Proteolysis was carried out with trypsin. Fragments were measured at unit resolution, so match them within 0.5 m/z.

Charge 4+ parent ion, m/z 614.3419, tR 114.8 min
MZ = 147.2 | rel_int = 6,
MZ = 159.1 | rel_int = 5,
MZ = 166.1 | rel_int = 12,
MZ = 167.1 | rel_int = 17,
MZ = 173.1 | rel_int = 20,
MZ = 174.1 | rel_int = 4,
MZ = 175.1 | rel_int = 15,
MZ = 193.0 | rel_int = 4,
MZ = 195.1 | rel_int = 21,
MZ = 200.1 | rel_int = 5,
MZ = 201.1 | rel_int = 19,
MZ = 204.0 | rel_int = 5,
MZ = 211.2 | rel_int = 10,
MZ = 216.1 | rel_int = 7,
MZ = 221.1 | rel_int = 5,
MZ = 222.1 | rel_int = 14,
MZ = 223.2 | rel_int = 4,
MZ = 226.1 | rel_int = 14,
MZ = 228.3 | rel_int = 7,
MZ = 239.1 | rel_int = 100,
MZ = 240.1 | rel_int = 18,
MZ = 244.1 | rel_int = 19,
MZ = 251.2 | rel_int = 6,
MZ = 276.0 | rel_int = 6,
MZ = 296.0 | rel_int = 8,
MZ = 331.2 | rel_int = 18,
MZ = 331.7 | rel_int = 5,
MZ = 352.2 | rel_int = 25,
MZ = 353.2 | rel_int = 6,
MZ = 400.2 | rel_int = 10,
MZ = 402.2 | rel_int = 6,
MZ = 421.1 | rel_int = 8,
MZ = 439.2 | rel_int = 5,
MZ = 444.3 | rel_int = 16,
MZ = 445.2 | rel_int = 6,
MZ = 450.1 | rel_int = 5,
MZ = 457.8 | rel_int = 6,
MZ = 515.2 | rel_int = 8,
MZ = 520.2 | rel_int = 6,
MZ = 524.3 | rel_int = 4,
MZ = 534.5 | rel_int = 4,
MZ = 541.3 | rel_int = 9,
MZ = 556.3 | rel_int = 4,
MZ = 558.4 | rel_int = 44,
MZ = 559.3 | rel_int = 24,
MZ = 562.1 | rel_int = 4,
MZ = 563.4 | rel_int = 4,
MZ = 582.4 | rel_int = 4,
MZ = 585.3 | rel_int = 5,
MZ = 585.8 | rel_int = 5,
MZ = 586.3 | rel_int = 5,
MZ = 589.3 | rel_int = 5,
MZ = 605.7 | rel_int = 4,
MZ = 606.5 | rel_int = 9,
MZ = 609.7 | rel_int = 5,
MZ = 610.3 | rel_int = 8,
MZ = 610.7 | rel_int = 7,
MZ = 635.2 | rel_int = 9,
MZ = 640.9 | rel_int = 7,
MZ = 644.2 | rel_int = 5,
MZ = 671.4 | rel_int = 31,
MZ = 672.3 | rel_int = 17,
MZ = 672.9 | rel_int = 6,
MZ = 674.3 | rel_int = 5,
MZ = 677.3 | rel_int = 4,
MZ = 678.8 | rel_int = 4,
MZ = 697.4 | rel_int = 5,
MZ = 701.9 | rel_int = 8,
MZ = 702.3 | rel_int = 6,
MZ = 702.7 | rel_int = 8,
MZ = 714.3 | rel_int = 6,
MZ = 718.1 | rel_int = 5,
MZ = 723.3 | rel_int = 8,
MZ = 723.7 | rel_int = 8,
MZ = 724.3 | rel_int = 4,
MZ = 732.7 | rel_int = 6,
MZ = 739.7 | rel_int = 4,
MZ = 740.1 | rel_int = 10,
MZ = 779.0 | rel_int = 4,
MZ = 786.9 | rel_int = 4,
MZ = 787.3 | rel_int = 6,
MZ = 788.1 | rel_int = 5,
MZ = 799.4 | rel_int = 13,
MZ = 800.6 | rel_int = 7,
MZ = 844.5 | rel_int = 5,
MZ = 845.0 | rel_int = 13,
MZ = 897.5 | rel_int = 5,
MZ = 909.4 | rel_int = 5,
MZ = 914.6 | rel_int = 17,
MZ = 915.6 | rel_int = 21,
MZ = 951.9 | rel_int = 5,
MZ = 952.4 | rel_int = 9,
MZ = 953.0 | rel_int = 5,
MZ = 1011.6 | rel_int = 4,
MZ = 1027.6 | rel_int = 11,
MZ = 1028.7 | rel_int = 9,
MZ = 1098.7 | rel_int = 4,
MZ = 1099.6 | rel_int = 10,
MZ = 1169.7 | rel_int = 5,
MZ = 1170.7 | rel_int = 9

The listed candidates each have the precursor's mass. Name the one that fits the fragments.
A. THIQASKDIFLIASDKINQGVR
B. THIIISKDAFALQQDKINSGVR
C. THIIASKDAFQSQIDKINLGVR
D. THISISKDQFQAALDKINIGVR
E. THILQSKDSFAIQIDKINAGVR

D

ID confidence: firm
Peak assignments: 239.1 = b2 | 558.4 = y5 | 671.4 = y6 | 352.2 = b3 | 331.2 = y3 | 914.6 = y8 | 672.3 = y6 iso1 | 444.3 = y4 | 175.1 = y1 | 799.4 = y7 | 166.1 = y3(2+) | 1027.6 = y9 | 400.2 = y7(2+) | 1099.6 = y20-H2O(2+) | 952.4 = y17(2+) | 1028.7 = y9 iso1 | 541.3 = y5-NH3 | 800.6 = y7 iso1 | 445.2 = y4 iso1 | 353.2 = b3 iso1 | 585.3 = y11(2+) | 439.2 = b4 | 1169.7 = y11 | 844.5 = y15(2+) | 897.5 = y8-NH3 | 221.1 = b2-H2O | 1098.7 = y10 | 678.8 = b12(2+)